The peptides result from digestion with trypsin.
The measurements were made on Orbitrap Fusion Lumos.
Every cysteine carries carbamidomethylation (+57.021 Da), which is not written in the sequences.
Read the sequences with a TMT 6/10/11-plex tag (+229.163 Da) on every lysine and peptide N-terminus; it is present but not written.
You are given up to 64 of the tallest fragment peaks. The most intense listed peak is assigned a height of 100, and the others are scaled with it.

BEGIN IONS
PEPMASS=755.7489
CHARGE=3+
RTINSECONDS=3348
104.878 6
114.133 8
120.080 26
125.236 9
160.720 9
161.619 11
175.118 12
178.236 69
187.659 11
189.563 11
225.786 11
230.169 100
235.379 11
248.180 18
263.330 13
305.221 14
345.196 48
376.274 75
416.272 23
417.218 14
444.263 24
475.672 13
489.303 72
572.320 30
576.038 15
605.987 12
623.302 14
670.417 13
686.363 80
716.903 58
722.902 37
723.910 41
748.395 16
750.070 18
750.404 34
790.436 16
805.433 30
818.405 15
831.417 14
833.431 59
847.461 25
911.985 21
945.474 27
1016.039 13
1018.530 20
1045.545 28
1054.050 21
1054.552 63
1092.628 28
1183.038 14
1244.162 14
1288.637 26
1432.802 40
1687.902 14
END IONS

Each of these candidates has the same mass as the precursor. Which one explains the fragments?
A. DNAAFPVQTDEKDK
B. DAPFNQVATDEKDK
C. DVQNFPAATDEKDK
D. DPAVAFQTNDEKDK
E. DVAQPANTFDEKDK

Choice C, DVQNFPAATDEKDK.

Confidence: near certain, 99%
Assignments:
- 376.274: y1
- 489.303: y4^2
- 1092.628: y5
- 1432.802: y9
- 716.903: y9^2
- 790.436: y10^2
- 847.461: y11^2
- 345.196: b1
- 444.263: b2
- 572.320: b3
- 686.363: b4
- 833.431: b5
- 1288.637: b10
- 945.474: b13^2
- 1054.552: b8-18
- 416.272: a2
- 805.433: a5
- 750.070: p-17^3
- 120.080: Imm-F
- 230.169: intact tag
- 750.404: p-17^3 13C